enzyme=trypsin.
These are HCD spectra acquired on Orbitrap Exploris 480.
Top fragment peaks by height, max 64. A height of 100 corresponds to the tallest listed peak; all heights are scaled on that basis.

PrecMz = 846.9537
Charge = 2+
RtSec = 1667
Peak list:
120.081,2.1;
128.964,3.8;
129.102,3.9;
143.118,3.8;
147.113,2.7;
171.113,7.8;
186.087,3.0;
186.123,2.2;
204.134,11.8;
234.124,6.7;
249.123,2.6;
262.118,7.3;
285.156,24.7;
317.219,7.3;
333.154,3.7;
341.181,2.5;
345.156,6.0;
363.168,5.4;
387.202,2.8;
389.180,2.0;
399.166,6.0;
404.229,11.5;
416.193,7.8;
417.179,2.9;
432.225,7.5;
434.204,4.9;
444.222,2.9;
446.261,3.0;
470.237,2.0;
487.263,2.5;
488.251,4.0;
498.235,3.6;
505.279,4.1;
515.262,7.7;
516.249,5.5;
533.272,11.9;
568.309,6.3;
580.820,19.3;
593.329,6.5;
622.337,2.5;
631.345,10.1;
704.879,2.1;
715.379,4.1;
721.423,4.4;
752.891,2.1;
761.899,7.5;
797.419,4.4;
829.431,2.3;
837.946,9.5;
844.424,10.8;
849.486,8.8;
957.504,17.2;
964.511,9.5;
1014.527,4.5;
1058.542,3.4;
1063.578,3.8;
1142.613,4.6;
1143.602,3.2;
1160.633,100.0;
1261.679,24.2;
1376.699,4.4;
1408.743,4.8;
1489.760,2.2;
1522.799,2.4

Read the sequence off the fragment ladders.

The precursor is at m/z 846.9537, its charge is 2+, and its neutral mass is 1691.893 Da.

For the y series, read from the C-terminus and start from water plus a proton (19.018):
y1 147.113: +128.095 = K
y2 204.134: +57.021 = G
y3 317.219: +113.085 = L/I
y4 446.261: +129.042 = E
y5 593.329: +147.068 = F
y6 721.423: +128.094 = K
y7 849.486: +128.063 = Q
y8 964.511: +115.025 = D
y9 1063.578: +99.067 = V
y10 1160.633: +97.055 = P
y11 1261.679: +101.046 = T
y12 1408.743: +147.064 = F
y13 1522.799: +114.056 = N
Step from the final y ion to the whole peptide (MH+): 170.10 = a gap that could be A + V, or G + L/I

b ladder, read from the N-terminal end, beginning with a proton (1.007):
b2 171.113: +170.106 = a gap that could be A + V, or G + L/I
b3 285.156: +114.043 = N
b4 432.225: +147.069 = F
b5 533.272: +101.047 = T
b(n) 844.424: +311.152 = an unread stretch
b(n) 1489.760: +645.336 = an unread stretch
Beyond the last b ion, up to the whole peptide (MH+, less water): 185.13 = a gap that could be G + K

These steps get as far as [170.106]NFTPVDQKFELGK, leaving the gaps open. I and L are not distinguished.

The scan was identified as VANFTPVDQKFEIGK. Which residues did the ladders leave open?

VA accounts for the 170.106 gap (calc. 170.106).
The whole peptide comes to 1691.888 Da, against 1691.893 measured.

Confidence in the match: 99%
Marked peaks:
147.113 → y1+
204.134 → y2+
317.219 → y3+
446.261 → y4+
593.329 → y5+
721.423 → y6+
849.486 → y7+
964.511 → y8+
1063.578 → y9+
1160.633 → y10+
580.820 → y10++
1261.679 → y11+
631.345 → y11++
1408.743 → y12+
704.879 → y12++
1522.799 → y13+
761.899 → y13++
797.419 → y14++
171.113 → b2+
285.156 → b3+
432.225 → b4+
533.272 → b5+
844.424 → b8+
1489.760 → b13+
129.102 → y1-H2O+
186.123 → y2-H2O+
1142.613 → y10-H2O+
1143.602 → y10-NH3+
622.337 → y11-H2O++
752.891 → y13-H2O++
515.262 → b5-H2O+
516.249 → b5-NH3+
143.118 → a2+
404.229 → a4+
505.279 → a5+
837.946 → parent-H2O++
186.087 → int(AN)
234.124 → int(NF-CO)
249.123 → int(FT)
262.118 → int(NF)
333.154 → int(ANF)
345.156 → int(NFT-H2O)
363.168 → int(NFT)
434.204 → int(ANFT)
568.309 → int(PVDQK)
715.379 → int(PVDQKF)
120.081 → Imm-F